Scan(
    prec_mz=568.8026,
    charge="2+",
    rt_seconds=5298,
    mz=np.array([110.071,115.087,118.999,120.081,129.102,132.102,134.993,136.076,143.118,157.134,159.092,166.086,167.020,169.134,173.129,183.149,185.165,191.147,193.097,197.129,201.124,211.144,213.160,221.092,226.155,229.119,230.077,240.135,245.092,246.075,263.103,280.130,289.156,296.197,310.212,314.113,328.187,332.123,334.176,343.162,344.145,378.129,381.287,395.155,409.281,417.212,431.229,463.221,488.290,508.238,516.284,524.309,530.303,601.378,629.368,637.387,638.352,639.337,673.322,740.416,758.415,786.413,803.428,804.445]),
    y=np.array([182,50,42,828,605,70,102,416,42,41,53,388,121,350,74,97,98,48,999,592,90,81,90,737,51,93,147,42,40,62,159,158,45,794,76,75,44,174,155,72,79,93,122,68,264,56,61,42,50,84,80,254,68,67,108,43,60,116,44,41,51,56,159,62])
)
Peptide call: GYLPVVIDNF
Probability: 0.99
Mods: none; Mass error: -0.6 ppm; Share of listed intensity explained: 74%; Bond coverage: 8 of 9; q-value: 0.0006; From protein: UDP-glucose 4-epimerase (GALE, Q14376); Residues whose order the peaks leave open: G1-Y2
Peak annotations: 120.081 -> immonium F | 136.076 -> immonium Y | 166.086 -> y1 | 169.134 -> int PV-CO | 183.149 -> int LP-CO | 185.165 -> int VI-CO | 193.097 -> a2 | 197.129 -> int PV | 201.124 -> int ID-CO | 211.144 -> int LP | 213.160 -> int VI | 221.092 -> b2 | 229.119 -> int ID | 230.077 -> int DN | 263.103 -> y2-NH3 | 280.130 -> y2 | 296.197 -> int PVV | 310.212 -> int LPV | 328.187 -> int VID | 334.176 -> b3 | 343.162 -> int IDN | 378.129 -> y3-NH3 | 395.155 -> y3 | 409.281 -> int LPVV | 431.229 -> b4 | 508.238 -> y4 | 524.309 -> int PVVID | 530.303 -> b5 | 629.368 -> b6 | 638.352 -> int PVVIDN | 786.413 -> y7-NH3 | 803.428 -> y7

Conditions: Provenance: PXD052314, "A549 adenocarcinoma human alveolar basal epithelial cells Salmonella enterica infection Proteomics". Species listed for the study: Escherichia coli and Homo sapiens. Experimental condition: strain: A549; material: cells. No enzymatic digestion preceded the measurement of these peptides. For these measurements the instrument was Orbitrap Exploris 480 and fragmentation was done by HCD.